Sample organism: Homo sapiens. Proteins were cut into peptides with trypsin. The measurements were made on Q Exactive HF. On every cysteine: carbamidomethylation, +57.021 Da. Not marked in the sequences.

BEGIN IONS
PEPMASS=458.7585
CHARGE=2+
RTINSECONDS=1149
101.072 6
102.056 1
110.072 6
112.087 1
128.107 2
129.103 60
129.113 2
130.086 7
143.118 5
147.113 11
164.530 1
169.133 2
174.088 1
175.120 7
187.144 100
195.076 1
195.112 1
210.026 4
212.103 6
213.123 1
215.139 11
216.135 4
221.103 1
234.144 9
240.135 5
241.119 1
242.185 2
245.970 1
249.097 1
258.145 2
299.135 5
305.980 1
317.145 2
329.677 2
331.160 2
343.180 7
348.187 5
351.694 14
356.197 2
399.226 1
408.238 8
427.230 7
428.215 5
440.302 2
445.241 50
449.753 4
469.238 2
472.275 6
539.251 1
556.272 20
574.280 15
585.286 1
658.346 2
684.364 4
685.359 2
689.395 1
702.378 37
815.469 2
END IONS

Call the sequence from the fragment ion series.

The neutral mass of the precursor (m/z 458.7585, 2+) is 915.502 Da.

y ladder (C-terminus first), start = water + proton (19.018):
y1 147.113: +128.095 = K
y2 234.144: +87.031 = S
y3 348.187: +114.043 = N
y4 445.241: +97.054 = P
y5 574.280: +129.039 = E
y6 702.378: +128.098 = K
y7 815.469: +113.091 = L/I
The whole peptide (MH+) lies 101.04 above the last y ion, matching T

We read the b series from the N-terminus, starting from a proton (1.007):
b2 215.139: +214.132 = maybe L/I + T; order not shown
b4 472.275: +257.136 = maybe A + W, or E + K, or R + T; order not shown

The peptide assignment is TLKEPNSK, for which the calculated mass is 915.503 Da. Note that the steps do not separate L from I.

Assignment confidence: confident
Peak annotations: 187.144 a2 | 129.103 y1-H2O | 445.241 y4 | 702.378 y6 | 556.272 y5-H2O | 574.280 y5 | 351.694 y6 2+ | 215.139 b2 | 147.113 y1 | 234.144 y2 | 408.238 y7 2+ | 130.086 y1-NH3 | 343.180 y6-NH3 2+ | 427.230 y4-H2O | 472.275 b4 | 212.103 internal PN | 348.187 y3 | 240.135 internal KE-H2O | 428.215 y4-NH3 | 299.135 internal PNS | 216.135 y2-H2O | 684.364 y6-H2O | 449.753 precursor-H2O 2+ | 685.359 y6-NH3 | 815.469 y7 | 242.185 internal LK | 258.145 internal KE | 469.238 internal KEPN | 331.160 y3-NH3 | 399.226 y7-H2O 2+ | 102.056 immonium E